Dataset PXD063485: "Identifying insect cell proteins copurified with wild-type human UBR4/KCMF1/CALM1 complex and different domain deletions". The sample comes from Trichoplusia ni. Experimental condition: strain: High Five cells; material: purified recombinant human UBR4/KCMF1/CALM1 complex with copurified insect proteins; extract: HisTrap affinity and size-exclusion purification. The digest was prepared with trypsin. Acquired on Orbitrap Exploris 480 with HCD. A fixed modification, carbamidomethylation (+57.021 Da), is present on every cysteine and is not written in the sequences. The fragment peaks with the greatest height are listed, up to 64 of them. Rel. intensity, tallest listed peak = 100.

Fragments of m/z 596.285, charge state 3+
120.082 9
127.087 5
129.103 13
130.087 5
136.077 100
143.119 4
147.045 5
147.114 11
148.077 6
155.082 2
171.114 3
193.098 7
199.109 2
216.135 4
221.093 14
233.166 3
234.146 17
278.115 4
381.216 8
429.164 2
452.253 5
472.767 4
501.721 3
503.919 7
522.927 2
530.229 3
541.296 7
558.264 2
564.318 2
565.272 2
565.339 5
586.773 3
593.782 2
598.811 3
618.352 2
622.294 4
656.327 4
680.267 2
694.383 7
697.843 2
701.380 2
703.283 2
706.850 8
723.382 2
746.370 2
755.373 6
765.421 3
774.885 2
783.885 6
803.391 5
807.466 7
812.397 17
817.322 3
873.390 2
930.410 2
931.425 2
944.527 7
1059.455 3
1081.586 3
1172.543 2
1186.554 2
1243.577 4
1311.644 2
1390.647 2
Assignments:
* 120.082 = immonium F
* 127.087 = int GP-CO
* 129.103 = y1-H2O
* 130.087 = y1-NH3
* 136.077 = immonium Y
* 147.114 = y1
* 155.082 = int GP
* 171.114 = int PT-CO
* 193.098 = a2
* 199.109 = int PT
* 216.135 = y2-H2O
* 221.093 = b2
* 234.146 = y2
* 278.115 = b3
* 381.216 = y3
* 429.164 = int PTDD
* 452.253 = y4
* 472.767 = y8 2+
* 503.919 = y13 3+
* 522.927 = y14 3+
* 541.296 = y9 2+
* 565.339 = y5
* 598.811 = y10 2+
* 656.327 = y11 2+
* 694.383 = y6
* 697.843 = y12-H2O 2+
* 703.283 = int PTDDHH
* 706.850 = y12 2+
* 746.370 = y13-H2O 2+
* 755.373 = y13 2+
* 774.885 = y14-H2O 2+
* 783.885 = y14 2+
* 803.391 = y15-H2O 2+
* 807.466 = y7
* 812.397 = y15 2+
* 944.527 = y8
* 1081.586 = y9
* 1311.644 = y11
Sequence: YGGPTDDHHIELAFSK
Est. probability: 0.99
Modifications: none; Calculated monoisotopic mass: 1785.8322 Da; Intensity explained: 81%; Backbone bonds with an ion: 15 of 15; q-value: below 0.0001; Source protein: DNA topoisomerase 2 (LOC113498195, A0A7E5W079); Position in protein: 644-659; Protein's organism: Trichoplusia ni; Order not fixed by the main ion series: none